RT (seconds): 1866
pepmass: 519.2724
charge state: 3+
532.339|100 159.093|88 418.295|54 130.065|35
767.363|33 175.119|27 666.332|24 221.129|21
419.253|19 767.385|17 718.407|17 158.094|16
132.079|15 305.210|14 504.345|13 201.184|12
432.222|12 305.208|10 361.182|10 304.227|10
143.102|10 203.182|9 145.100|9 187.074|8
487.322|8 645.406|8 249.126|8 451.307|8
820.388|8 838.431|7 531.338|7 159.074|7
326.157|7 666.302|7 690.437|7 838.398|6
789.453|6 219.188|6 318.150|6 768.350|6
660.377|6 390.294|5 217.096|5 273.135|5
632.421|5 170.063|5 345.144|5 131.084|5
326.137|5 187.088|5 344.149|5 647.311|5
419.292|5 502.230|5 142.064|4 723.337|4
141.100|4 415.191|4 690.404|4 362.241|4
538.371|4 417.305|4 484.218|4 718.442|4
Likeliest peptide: [+304.2054]-LNWATFSAGER (99%)
Elemental formula: C63[13C]7H106N19[15N]O20 | Cleavages seen: 7 of 10 | Protein match: RRM domain-containing protein (Ahy_A01g000809, A0A445ELG4) | Organism: Arachis hypogaea | Residues whose order the peaks leave open: T5-S7, G9-E10
What each peak is: 532.339 [b2+]; 159.093 [immonium W]; 418.295 [b1+]; 767.363 [y7+]; 175.119 [y1+]; 221.129 [TF-CO internal]; 718.407 [b3+]; 158.094 [y1-NH3+]; 305.210 [intact tag]; 504.345 [a2+]; 432.222 [y4+]; 361.182 [y3+]; 187.074 [GE internal]; 249.126 [TF internal]; 820.388 [y8-H2O+]; 159.074 [SA internal]; 838.398 [y8+]; 789.453 [b4+]; 390.294 [a1+]; 345.144 [SAGE internal]; 131.084 [SA-CO internal]; 344.149 [y3-NH3+]; 419.292 [b1+ 13C]; 502.230 [y5-NH3+]; 415.191 [y4-NH3+]

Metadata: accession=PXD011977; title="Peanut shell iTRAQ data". Origin (species): Arachis hypogaea. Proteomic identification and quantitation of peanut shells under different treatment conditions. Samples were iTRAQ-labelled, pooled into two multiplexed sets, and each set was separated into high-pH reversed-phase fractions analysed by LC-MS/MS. Conditions of this sample: run type: fraction series; material: shell; extract: high-pH reversed-phase peptide fraction; itraq channels: mixed treatment conditions. The enzyme used for digestion was trypsin. The mass spectrometer used for acquisition was TripleTOF 5600.